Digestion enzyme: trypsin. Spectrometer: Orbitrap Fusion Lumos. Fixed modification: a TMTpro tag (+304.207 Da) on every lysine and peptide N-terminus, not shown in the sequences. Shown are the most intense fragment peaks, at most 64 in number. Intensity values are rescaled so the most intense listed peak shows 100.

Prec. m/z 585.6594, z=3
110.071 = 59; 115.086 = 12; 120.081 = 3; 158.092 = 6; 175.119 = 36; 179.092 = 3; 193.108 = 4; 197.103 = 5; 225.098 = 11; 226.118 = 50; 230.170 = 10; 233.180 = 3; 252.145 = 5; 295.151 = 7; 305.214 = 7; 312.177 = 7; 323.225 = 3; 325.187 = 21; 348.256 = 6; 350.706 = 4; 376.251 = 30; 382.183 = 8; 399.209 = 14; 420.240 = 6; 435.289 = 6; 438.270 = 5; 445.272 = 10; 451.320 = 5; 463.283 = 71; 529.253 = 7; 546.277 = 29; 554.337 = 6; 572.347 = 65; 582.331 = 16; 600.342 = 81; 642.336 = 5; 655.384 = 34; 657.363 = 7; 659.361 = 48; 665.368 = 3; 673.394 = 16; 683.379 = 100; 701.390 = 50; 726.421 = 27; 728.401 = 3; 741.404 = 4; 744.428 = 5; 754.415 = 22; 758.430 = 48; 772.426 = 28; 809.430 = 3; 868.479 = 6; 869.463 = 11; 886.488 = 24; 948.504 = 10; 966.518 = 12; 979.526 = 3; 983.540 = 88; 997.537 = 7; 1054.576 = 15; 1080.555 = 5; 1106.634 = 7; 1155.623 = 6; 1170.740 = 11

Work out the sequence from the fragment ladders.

Taking the precursor at m/z 585.6594 with its charge of 3+, we get a neutral mass of 1753.956 Da.

y ions: C-terminus first, starting mass water plus a proton (19.018):
y1 175.119: +156.101 = R
y2 312.177: +137.058 = H
y3 399.209: +87.032 = S
y4 546.277: +147.068 = F
y5 659.361: +113.084 = L/I
y6 758.430: +99.069 = V
y7 886.488: +128.058 = Q
y8 983.540: +97.052 = P
y9 1054.576: +71.036 = A
y10 1155.623: +101.047 = T
From the end of the y ladder to the whole peptide (MH+): 599.34 = an unresolved gap

b ions: N-terminus first, starting mass one proton (1.007):
b1 376.251: +375.244 = A with the terminal +304.21
b2 463.283: +87.032 = S
b3 600.342: +137.059 = H
b4 701.390: +101.048 = T
b5 772.426: +71.036 = A
b7 997.537: +225.111 = a mass that would fit P + Q

The peptide comes out as ASHTAPQVLFSHR, calculated mass 1753.955 Da. Telling L from I takes more than these masses.

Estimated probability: 0.99
Peak labels:
- H immonium, 110.071
- F immonium, 120.081
- y1-NH3, 158.092
- y1, 175.119
- SH-CO internal, 197.103
- SH internal, 225.098
- PQ internal, 226.118
- y2-NH3, 295.151
- tag ion, 305.214
- y2, 312.177
- PQV internal, 325.187
- a1, 348.256
- b1, 376.251
- y3-NH3, 382.183
- y3, 399.209
- a2, 435.289
- PQVL internal, 438.270
- b2-H2O, 445.272
- b2, 463.283
- y4-NH3, 529.253
- y4, 546.277
- a3, 572.347
- b3-H2O, 582.331
- b3, 600.342
- y5-NH3, 642.336
- y5, 659.361
- a4, 673.394
- b4-H2O, 683.379
- b4, 701.390
- y6-NH3, 741.404
- a5, 744.428
- b5-H2O, 754.415
- y6, 758.430
- b5, 772.426
- y7-H2O, 868.479
- y7, 886.488
- y8-NH3, 966.518
- b7-H2O, 979.526
- y8, 983.540
- b7, 997.537
- y9, 1054.576
- y10, 1155.623